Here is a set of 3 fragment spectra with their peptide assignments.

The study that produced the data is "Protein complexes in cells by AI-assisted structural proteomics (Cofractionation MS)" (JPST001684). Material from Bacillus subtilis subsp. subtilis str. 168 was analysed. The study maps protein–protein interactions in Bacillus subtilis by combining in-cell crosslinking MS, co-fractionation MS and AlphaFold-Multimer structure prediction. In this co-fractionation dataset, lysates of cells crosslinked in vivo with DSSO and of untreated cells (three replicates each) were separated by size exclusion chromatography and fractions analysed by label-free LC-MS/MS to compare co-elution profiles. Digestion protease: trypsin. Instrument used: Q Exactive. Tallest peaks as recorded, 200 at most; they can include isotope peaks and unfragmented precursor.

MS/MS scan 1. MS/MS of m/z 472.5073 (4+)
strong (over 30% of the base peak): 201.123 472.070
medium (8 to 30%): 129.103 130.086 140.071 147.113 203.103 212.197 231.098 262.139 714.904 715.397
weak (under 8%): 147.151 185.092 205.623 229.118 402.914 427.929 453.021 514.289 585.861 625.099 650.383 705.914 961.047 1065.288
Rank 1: DLTEEELGKIRDIIDK
Confidence: high, 90%
Calculated monoisotopic mass: 1885.9997 Da
Protein: Small ribosomal subunit protein uS13 (rpsM, P20282)
Location: 47-62
Neutral mass: 1886.000 Da
Peak identities: 129.103 = y1-18 | 130.086 = y1-17 | 147.113 = y1 | 201.123 = a2 | 203.103 = TE-28 internal | 229.118 = b2 | 231.098 = TE internal | 262.139 = y2 | 585.861 = y10^2+ | 650.383 = y11^2+ | 714.904 = y12^2+

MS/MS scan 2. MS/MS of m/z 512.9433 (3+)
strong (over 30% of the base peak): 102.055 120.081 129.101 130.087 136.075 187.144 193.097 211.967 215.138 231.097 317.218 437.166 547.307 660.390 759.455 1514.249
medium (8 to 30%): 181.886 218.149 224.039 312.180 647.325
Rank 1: LTGYDVEVITEVAK
Confidence: high, 90%
Calculated monoisotopic mass: 1535.8083 Da
Protein: L-cystine-binding protein TcyA (tcyA, P42199)
Location: 68-81
Neutral mass: 1535.808 Da
Peak identities: 102.055 = imm(E) | 129.101 = y1-18 | 130.087 = y1-17 | 136.075 = imm(Y) | 187.144 = a2 | 215.138 = b2 | 218.149 = y2 | 231.097 = TE internal | 317.218 = y3 | 437.166 = TGYD internal | 547.307 = y5 | 660.390 = y6 | 759.455 = y7

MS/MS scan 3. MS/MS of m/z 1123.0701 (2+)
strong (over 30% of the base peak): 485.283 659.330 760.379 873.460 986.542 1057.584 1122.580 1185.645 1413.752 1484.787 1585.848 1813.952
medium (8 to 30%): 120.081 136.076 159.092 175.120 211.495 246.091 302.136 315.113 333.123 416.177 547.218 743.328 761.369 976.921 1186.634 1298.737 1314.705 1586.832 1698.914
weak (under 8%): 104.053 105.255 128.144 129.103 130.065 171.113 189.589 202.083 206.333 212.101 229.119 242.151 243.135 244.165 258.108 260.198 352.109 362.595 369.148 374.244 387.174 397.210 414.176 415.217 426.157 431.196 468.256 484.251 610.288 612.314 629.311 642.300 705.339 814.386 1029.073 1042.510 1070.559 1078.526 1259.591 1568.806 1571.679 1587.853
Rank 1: MNSVDLTADLQALLTC[+71.0371]PNVR
Confidence: high, 90%
Protein: Phosphoenolpyruvate carboxykinase (ATP) (pckA, P54418)
Location: 1-20
Neutral mass: 2244.126 Da
Peak identities: 104.053 = imm(M) | 175.120 = y1 | 202.083 = NS internal | 212.101 = PN internal | 229.119 = DL internal | 242.151 = LQ internal | 246.091 = b2 | 302.136 = SVD internal | 315.113 = b3-18 | 333.123 = b3 | 414.176 = b4-18 | 415.217 = SVDL internal | 416.177 = NSVD internal | 468.256 = y4-17 | 485.283 = y4 | 547.218 = b5 | 642.300 = b6-18 | 659.330 = y5 | 760.379 = y6 | 814.386 = b8-18 | 873.460 = y7 | 986.542 = y8 | 1057.584 = y9 | 1185.645 = y10 | 1259.591 = b12 | 1298.737 = y11 | 1413.752 = y12 | 1484.787 = y13 | 1568.806 = b15-18 | 1585.848 = y14 | 1586.832 = b15 | 1698.914 = y15 | 1813.952 = y16